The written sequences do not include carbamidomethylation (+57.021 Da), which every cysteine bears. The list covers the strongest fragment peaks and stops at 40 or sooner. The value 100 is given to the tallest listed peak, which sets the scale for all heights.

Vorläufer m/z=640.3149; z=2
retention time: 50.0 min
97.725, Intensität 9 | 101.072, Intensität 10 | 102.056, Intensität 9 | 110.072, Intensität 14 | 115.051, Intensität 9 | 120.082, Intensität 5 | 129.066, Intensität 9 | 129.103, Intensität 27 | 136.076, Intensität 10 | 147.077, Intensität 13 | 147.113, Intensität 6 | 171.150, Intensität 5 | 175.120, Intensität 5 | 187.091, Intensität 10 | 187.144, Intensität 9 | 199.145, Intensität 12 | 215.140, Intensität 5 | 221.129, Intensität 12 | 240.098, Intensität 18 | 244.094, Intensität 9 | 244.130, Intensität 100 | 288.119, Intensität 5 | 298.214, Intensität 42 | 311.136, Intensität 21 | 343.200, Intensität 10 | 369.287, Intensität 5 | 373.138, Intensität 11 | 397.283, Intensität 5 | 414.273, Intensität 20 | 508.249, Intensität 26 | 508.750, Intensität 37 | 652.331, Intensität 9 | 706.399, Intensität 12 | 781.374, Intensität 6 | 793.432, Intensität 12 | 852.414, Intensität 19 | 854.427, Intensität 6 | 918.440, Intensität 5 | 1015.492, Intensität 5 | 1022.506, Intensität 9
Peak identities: 129.103 y1-H2O, 311.136 b3-H2O, 852.414 y7, 240.098 b2-H2O, 136.076 Y immonium, 101.072 Q immonium, 652.331 y5, 102.056 a1, 147.113 y1, 781.374 y6
Top hit: EQAVAEIDNYK
Confidence in the match: 0.99
Matched intensity: 23%
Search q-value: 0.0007
Species: Nematostella vectensis
Neutral mass: 1278.615 Da

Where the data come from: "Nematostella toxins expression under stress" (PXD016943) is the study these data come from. Derived from Nematostella vectensis. The sample: material: whole polyps (3 females pooled); strain: North Carolina population; treatment: control (20 °C, normal conditions). Enzymatic digestion was performed using trypsin. Instrument = Q Exactive; fragmentation = HCD.